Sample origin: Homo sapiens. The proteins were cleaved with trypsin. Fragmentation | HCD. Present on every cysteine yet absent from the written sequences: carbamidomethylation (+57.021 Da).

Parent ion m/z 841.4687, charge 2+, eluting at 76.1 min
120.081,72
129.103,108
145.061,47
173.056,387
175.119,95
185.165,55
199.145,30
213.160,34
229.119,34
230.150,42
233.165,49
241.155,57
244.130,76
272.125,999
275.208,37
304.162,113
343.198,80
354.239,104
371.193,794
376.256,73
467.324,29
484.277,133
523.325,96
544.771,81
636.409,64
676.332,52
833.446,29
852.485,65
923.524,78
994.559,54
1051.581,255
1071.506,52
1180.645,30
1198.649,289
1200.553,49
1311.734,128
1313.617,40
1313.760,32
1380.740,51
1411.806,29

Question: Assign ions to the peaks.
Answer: y2 = 275.21; y3 = 376.26; y4 = 523.33; y5 = 636.41; y7 = 852.49; y8 = 923.52; y9 = 994.56; y10 = 1051.58; y11 = 1198.65; y12 = 1311.73; b1 = 173.06; b2 = 272.13; b3 = 371.19; b4 = 484.28; y1-18 = 129.10; y11-18 = 1180.65; a1 = 145.06; a2 = 244.13; a3 = 343.20; internal-VI-28 = 185.17; internal-VV = 199.15; internal-VI = 213.16; internal-TK = 230.15; imm. F = 120.08

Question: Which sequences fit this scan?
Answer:
1. [Carbamyl]-EVVIFGAASELFTKK [very high]

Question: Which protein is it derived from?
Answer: Hydroxymethylglutaryl-CoA lyase, mitochondrial (HMGCL, P35914), residues 123 to 137.